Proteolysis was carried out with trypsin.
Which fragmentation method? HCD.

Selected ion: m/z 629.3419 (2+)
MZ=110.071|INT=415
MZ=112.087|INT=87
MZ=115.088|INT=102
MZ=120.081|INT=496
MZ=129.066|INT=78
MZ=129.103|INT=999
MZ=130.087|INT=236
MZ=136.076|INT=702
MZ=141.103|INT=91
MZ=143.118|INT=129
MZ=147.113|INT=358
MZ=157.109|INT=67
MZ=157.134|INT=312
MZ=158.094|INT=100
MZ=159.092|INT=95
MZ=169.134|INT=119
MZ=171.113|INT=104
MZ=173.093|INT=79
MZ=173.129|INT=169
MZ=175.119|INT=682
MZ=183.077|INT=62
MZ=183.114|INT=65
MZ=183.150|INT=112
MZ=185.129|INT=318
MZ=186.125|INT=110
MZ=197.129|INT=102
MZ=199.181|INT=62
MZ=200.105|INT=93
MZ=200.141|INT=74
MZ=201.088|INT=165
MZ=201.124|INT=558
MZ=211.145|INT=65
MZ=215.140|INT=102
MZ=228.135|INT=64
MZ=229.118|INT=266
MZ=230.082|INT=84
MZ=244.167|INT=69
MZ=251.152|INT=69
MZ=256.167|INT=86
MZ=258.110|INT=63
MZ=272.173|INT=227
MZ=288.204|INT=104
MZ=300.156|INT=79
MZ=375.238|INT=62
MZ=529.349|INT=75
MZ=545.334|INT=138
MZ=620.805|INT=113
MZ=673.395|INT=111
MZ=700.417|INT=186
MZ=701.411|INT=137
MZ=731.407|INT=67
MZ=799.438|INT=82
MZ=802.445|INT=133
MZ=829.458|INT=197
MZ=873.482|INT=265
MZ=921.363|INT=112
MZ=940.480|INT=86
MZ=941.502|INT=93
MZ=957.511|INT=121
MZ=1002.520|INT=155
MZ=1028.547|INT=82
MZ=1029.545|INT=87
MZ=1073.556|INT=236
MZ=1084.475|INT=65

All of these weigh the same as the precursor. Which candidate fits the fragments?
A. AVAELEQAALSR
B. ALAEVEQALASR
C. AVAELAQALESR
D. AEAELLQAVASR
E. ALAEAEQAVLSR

Final answer: E, ALAEAEQAVLSR. Matching the b and y ions to the spectrum gives 3 for A, 6 for B, 2 for C, 2 for D and 10 for E.

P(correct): 0.98
Peak annotations:
ion	m/z
y1	175.119
b2	185.129
a2	157.134
y8	873.482
y10	1073.556
y9	1002.520
y5	545.334
y7	802.445
y6	673.395
y1-NH3	158.094
immonium R-NH3	112.087
b3	256.167
y1-H2O	157.109
y3	375.238